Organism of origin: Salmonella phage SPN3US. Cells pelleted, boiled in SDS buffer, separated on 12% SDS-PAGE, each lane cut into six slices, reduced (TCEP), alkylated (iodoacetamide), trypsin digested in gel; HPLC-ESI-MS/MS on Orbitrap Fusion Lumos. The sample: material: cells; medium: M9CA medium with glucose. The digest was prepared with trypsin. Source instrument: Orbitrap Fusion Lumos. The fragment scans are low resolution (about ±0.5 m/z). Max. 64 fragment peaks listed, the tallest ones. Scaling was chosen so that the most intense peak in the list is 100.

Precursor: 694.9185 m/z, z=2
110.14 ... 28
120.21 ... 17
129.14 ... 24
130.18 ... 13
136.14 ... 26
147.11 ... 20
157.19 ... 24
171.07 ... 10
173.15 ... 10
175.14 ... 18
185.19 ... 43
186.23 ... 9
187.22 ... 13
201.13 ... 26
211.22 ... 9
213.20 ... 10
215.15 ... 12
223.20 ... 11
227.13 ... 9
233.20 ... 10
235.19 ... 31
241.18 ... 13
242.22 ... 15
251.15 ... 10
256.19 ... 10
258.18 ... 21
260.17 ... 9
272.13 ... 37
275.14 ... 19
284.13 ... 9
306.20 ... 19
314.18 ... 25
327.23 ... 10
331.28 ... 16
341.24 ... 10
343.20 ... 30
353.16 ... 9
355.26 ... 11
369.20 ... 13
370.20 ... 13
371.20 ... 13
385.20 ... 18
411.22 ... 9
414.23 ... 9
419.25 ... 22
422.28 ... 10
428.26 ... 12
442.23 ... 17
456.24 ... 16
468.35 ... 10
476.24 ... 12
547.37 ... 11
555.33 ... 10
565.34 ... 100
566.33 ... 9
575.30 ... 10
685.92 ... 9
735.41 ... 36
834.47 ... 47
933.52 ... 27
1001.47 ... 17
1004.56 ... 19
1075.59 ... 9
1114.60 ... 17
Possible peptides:
* IAEAAVVGIPHAIK, firm, 99%
Theoretical neutral mass: 1387.8187 Da; Intensity explained: 47%; Bond coverage: 11 of 13; Measured neutral mass: 1387.822 Da; Order not shown by the fragments: I1-A2, G8-I9
Ion assignments:
147.11,y1+
260.17,y2+
331.28,y3+
468.35,y4+
565.34,y5+
735.41,y7+
834.47,y8+
933.52,y9+
1004.56,y10+
1075.59,y11+
185.19,b2+
314.18,b3+
385.20,b4+
456.24,b5+
555.33,b6+
129.14,y1-H2O+
242.22,y2-H2O+
547.37,y5-H2O+
157.19,a2+
428.26,a5+
685.92,precursor-H2O++
110.14,imm. H
566.33,y5+ iso1